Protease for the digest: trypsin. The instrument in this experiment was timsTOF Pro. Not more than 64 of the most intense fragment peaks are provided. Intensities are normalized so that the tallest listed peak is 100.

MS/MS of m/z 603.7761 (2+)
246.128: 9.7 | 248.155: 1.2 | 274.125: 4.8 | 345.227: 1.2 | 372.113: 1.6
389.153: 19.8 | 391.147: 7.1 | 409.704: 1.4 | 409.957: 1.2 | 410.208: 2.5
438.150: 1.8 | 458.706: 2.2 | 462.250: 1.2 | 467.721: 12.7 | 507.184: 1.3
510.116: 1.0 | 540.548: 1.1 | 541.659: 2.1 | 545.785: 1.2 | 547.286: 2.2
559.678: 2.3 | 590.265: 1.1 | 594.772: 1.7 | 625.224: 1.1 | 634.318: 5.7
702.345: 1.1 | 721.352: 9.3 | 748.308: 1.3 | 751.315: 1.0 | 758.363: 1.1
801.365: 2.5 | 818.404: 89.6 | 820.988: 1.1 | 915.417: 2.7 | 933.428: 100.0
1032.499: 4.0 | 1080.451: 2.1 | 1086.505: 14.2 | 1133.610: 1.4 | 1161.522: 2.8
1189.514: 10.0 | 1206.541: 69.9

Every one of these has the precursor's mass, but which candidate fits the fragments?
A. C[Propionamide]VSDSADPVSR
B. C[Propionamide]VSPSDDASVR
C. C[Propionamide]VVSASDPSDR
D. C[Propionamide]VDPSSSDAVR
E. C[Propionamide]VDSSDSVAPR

Answer: D

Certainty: fairly high
Fragment annotation: [(246.128, "a2"), (274.125, "b2"), (345.227, "y3"), (389.153, "b3"), (409.704, "y8(2+)"), (458.706, "y9-NH3(2+)"), (547.286, "y5"), (594.772, "parent-H2O(2+)"), (634.318, "y6"), (721.352, "y7"), (818.404, "y8"), (915.417, "y9-H2O"), (933.428, "y9"), (1032.499, "y10"), (1206.541, "parent")]